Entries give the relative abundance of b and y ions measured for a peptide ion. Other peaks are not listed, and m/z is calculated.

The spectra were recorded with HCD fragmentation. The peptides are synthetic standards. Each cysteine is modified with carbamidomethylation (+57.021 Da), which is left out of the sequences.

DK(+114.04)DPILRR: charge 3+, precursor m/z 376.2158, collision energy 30
654.4410[20] y5 / 557.3882[10] y4 / 506.3065[10] y7^2
473.1991[10] b3 / 444.3041[20] y3 / 385.2376[210] y6^2
327.7241[999] y5^2 / 175.1190[50] y1

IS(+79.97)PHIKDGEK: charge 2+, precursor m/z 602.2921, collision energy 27
1057.4714[30] b9 / 923.4945[290] y8 / 871.4073[60] b7
826.4418[320] y7 / 689.3828[210] y6 / 628.2855[40] b5
576.2988[220] y5 / 545.7501[140] y9^2 / 515.2014[30] b4
462.2509[999] y8^2 / 448.2038[110] y4 / 413.7245[70] y7^2
333.1768[480] y3 / 281.0897[140] b2 / 147.1128[220] y1

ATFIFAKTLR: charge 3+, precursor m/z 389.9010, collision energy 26
848.5353[110] y7 / 735.4512[619] y6 / 588.3828[310] y5
548.8293[420] y9^2 / 517.3456[180] y4 / 498.3055[999] y8^2
424.7713[699] y7^2 / 389.2507[240] y3 / 368.2292[939] y6^2
294.6950[70] y5^2 / 288.2030[40] y2 / 259.1765[40] y4^2
175.1190[90] y1 / 173.0921[390] b2

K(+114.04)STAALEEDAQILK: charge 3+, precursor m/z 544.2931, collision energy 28
1058.5729[40] y9 / 945.4888[430] y8 / 816.4462[759] y7
815.4258[190] b7 / 687.4036[609] y6 / 686.3832[619] b6
629.7991[20] b11^2 / 573.2991[999] b5 / 572.3766[200] y5
530.2513[30] b9^2 / 502.2620[150] b4 / 501.3395[80] y4
473.2480[30] y8^2 / 431.2249[30] b3 / 408.7267[20] y7^2
408.2165[40] b7^2 / 373.2809[110] y3 / 344.2054[20] y6^2
343.6952[20] b6^2 / 330.1772[20] b2 / 260.1969[170] y2
187.1441[20] y3^2 / 147.1128[170] y1

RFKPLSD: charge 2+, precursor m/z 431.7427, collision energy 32
729.4406[30] b6 / 706.3770[20] y6 / 642.4086[529] b5
559.3086[30] y5 / 432.2718[999] b3 / 431.2137[220] y4
365.2239[250] b6^2 / 334.1609[40] y3 / 321.7079[380] b5^2
304.1768[170] b2 / 265.1659[410] b4^2 / 221.0768[759] y2
134.0448[200] y1